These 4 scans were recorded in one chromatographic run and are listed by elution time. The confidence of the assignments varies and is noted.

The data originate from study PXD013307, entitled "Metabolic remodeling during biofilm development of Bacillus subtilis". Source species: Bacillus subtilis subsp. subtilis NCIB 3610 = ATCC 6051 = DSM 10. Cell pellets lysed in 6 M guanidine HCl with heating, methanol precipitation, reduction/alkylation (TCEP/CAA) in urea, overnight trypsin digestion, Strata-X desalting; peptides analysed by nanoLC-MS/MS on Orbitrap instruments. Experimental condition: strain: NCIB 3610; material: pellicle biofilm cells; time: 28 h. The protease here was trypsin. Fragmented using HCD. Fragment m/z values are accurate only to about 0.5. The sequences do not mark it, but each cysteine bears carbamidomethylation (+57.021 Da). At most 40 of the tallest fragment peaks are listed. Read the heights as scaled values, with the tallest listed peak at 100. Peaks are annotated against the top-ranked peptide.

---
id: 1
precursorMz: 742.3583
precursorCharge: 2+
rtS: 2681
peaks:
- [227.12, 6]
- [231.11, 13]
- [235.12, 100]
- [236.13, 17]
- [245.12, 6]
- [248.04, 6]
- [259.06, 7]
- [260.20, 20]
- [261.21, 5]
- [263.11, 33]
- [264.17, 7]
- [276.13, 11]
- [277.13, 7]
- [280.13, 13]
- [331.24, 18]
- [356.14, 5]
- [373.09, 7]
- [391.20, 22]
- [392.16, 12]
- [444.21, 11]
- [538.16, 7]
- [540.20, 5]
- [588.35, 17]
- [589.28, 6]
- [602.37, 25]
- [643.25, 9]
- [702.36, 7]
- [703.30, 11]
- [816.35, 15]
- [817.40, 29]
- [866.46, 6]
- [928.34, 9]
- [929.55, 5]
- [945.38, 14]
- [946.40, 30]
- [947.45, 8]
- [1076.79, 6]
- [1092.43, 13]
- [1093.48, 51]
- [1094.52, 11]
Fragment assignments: y2 +IK (260.20), y3 +A (331.24), y4 +L (444.21), y6 +GS (588.35), y7 +N[Deamidated] (703.30), y8 +N (817.40), y9 +E (946.40), y10 +F (1093.48), b2 +DF (263.11), b3 +Q (391.20), b4 +F (538.16), y11-H2O++ (602.37), b2-H2O (245.12), b3-H2O (373.09), a2 (235.12), y6 13C (589.28), y9 13C (947.45), y10 13C (1094.52)
Best hit: DFQFENN[Deamidated]GSLAIK
Estimated probability: 85%
Runners-up: DFQFEN[Deamidated]NGSLAIK, probability 10%
Mass error: +2.0 ppm | Intensity explained: 67% | Source protein: Major biofilm matrix component (tasA, P54507) | Protein positions: 69-81 | Neutral mass: 1482.702 Da

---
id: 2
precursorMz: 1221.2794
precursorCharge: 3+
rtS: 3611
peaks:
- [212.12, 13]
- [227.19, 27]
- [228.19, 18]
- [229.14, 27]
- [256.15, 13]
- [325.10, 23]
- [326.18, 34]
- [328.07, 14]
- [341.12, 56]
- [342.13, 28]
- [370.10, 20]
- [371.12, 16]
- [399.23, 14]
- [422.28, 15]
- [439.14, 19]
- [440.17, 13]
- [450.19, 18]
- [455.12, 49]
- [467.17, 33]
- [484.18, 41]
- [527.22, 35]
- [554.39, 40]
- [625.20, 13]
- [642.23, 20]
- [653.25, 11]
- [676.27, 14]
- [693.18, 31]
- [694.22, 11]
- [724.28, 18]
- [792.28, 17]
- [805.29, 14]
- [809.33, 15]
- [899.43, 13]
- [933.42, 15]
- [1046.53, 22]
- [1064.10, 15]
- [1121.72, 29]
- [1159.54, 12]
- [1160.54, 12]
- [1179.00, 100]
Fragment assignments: y3 +HGK (341.12), y4 +V (440.17), y5 +S (527.22), y6 +D (642.23), y7 +Y (805.29), y8 +Q (933.42), y9 +L (1046.53), y10 +L (1159.54), y16++ (899.43), y19++ +LTD (1064.10), y20++ +D (1121.72), y21++ +N (1179.00), b3 +AAL (256.15), b4 +N (370.10), b5 +N (484.18), b8 +PEV (809.33), y4-H2O (422.28), y6-NH3 (625.20), b7-NH3 (693.18), b8-NH3 (792.28), y8++ or b5-NH3 (467.17), b7-NH3 13C (694.22)
Best hit: AALNNPEVEVVAVNDLTDAN[Deamidated]MLAHLLQYDSVHGK
Estimated probability: 70%
Runners-up: none
Neutral mass: 3660.816 Da

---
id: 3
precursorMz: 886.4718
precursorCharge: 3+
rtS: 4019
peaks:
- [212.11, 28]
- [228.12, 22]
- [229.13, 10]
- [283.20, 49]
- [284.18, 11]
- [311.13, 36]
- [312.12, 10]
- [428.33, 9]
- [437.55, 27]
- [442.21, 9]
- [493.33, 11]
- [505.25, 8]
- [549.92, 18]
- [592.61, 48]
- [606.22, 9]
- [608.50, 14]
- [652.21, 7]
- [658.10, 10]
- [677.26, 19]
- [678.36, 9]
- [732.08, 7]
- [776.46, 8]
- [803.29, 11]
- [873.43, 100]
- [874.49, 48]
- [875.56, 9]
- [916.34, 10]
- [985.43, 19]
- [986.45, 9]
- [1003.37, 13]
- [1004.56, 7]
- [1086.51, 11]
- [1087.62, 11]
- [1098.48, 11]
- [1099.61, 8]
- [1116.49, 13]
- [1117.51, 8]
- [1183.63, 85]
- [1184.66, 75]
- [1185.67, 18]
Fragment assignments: y5 (505.25), y6 +T (606.22), y7 +A (677.26), y8 +V (776.46), y9 +P (873.43), y12 +GGV (1086.51), y13 +P (1183.63), y13++ (592.61), y14++ +M (658.10), b8 (803.29), b9 +L (916.34), b10 +S (1003.37), b11 +I (1116.49), b10-H2O (985.43), b11-H2O (1098.48), y7 13C (678.36), y9 13C (874.49), b10-H2O 13C (986.45), b10 13C (1004.56), b11-H2O 13C (1099.61), b11 13C (1117.51), y13 13C (1184.66)
Best hit: ALN[Deamidated]GMDSLLSIVQMPGGVPVATTSIGK
Estimated probability: 80%
Runners-up: none
Neutral mass: 2656.394 Da

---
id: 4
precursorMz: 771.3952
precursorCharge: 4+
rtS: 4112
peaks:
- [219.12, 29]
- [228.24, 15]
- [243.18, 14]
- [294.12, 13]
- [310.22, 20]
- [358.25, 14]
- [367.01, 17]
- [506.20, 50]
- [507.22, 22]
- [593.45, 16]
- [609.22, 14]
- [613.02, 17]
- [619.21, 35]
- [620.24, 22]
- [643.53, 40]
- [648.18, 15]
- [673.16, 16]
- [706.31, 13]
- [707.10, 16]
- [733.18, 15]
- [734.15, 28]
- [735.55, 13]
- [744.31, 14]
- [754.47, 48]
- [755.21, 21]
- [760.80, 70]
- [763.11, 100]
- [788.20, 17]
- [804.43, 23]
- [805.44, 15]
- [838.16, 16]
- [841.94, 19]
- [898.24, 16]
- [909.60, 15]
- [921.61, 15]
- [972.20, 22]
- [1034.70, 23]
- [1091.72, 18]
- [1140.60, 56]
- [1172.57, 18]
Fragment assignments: y6 (707.10), y7 +M (838.16), y15++ (841.94), y16++ +I (898.24), y19++ +GNT (1034.70), y20++ +N (1091.72), y21+++ +P (760.80), b3 +HGV (294.12), b5 +IV (506.20), b6 +I (619.21), b6++ (310.22), b7 +N (733.18), b7++ (367.01), b8 +A (804.43), b15++ (744.31), y21-H2O+++ (754.47), b15-H2O++ (735.55), b8 13C (805.44)
Best hit: HGVIVINAPNGNTISTAEHTFAMISSLMR[Deamidated]
Estimated probability: 30%
Runners-up: HGVIVINAPN[Deamidated]GNTISTAEHTFAMISSLMR, probability 15%; HGVIVINAPNGN[Deamidated]TISTAEHTFAMISSLMR, probability 5%
Neutral mass: 3081.552 Da